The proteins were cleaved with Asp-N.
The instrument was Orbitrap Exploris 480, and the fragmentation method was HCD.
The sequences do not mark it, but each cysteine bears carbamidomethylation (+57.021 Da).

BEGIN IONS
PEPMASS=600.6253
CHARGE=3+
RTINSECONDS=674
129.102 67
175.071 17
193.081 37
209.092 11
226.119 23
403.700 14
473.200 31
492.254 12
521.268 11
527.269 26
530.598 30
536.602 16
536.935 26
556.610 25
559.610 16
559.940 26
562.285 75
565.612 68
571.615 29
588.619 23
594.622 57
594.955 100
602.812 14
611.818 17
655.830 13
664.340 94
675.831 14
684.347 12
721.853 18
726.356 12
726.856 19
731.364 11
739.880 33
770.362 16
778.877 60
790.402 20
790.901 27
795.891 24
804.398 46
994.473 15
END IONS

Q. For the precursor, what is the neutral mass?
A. The calculation (m/z − 1.00728) × 3 returns 1798.854 Da.

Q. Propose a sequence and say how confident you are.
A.
  DKNDIRHDRAEKESS	0.99

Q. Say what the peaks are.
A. 175.071: y2-H2O+; 193.081: y2+; 226.119: b2-H2O+; 403.700: y7++; 473.200: b4+; 562.285: y14+++; 594.622: precursor-H2O+++; 594.955: precursor-NH3+++; 655.830: y11-NH3++; 664.340: y11++; 675.831: b11++; 721.853: y12++; 731.364: b12-NH3++; 739.880: b12++; 770.362: y13-NH3++; 778.877: y13++; 795.891: b13-NH3++; 804.398: b13++; 994.473: b8+